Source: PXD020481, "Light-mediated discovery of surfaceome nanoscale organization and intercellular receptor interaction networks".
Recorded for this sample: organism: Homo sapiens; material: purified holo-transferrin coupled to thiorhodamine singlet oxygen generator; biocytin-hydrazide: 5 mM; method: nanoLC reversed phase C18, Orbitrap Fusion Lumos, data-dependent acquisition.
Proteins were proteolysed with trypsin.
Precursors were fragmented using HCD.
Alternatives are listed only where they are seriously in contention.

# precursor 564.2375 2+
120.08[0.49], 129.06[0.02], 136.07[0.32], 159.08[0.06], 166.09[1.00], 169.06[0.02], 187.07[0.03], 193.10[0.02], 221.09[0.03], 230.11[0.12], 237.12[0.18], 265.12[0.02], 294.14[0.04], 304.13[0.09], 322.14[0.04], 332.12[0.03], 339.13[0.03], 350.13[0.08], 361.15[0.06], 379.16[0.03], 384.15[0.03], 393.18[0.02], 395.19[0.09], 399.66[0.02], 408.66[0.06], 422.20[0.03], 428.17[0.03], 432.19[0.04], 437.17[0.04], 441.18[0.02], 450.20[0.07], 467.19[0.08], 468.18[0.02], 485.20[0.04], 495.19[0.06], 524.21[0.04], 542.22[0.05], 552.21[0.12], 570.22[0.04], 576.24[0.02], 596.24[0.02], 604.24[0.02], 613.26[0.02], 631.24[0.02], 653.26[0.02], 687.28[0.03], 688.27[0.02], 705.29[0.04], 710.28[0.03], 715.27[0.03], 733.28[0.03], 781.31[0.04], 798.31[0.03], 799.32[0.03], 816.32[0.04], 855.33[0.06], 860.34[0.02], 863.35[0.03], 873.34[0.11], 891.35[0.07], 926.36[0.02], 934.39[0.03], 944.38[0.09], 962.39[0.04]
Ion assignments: 120.08 = immonium F | 129.06 = int(GA) | 136.07 = immonium Y | 159.08 = a2 | 166.09 = y1 | 169.06 = b2-H2O | 187.07 = b2 | 193.10 = int(GY-CO) | 221.09 = int(GY) | 230.11 = int(TGA) | 237.12 = y2 | 265.12 = int(YT) | 294.14 = y3 | 322.14 = a3 | 332.12 = b3-H2O | 350.13 = b3 | 379.16 = int(GYTG) | 384.15 = int(GYY) | 393.18 = int(YTGA) | 395.19 = y4 | 441.18 = int(GYYG) | 485.20 = int(YGYT) | 495.19 = b4-H2O | 542.22 = a5 | 552.21 = b5-H2O | 570.22 = b5 | 705.29 = a6 | 715.27 = b6-H2O | 733.28 = b6 | 816.32 = b7-H2O | 863.35 = a8 | 873.34 = b8-H2O | 891.35 = b8 | 934.39 = a9 | 944.38 = b9-H2O | 962.39 = b9
Candidate: EGYYGYTGAF
How sure: 0.99
Mods: none
Explained intensity: 78%
Backbone bonds with an ion: 7 of 9
Protein match: Serotransferrin (TF, P02787)
Position in protein: 531-540
Neutral mass: 1126.460 Da
Order not shown by the fragments: E1-G2, Y4-G5